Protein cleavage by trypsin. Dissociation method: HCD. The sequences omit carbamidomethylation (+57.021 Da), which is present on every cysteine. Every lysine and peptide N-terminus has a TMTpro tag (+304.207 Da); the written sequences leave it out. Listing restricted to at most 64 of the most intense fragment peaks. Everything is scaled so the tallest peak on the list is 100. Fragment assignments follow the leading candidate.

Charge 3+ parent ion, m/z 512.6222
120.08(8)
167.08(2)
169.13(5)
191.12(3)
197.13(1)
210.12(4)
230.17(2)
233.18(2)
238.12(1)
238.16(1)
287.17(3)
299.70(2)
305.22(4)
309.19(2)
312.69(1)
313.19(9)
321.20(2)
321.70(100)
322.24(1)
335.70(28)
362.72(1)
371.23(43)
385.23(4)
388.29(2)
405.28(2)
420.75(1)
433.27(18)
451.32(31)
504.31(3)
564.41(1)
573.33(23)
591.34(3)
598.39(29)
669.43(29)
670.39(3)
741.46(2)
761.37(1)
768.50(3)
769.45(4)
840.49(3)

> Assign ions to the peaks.
immonium F 120.08; int. PV-CO 169.13; int. PV 197.13; y2++ 299.70; cleaved tag 305.22; a1 405.28; b1 433.27; y1 451.32; b2 504.31; b3-H3PO4 573.33; y2 598.39; y3 669.43; b4-H3PO4 670.39; y4 768.50; b5-H3PO4 769.45; b6-H3PO4 840.49

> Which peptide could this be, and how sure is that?
QAS[Phospho]PVAFK - 0.99

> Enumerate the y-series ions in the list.
y1, y2, y3 and y4.

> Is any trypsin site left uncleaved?
Missed sites: 0.

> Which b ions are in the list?
b1 and b2.

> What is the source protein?
Neuropeptide Y receptor type 1 (Npy1r, Q04573), residues 365 to 372.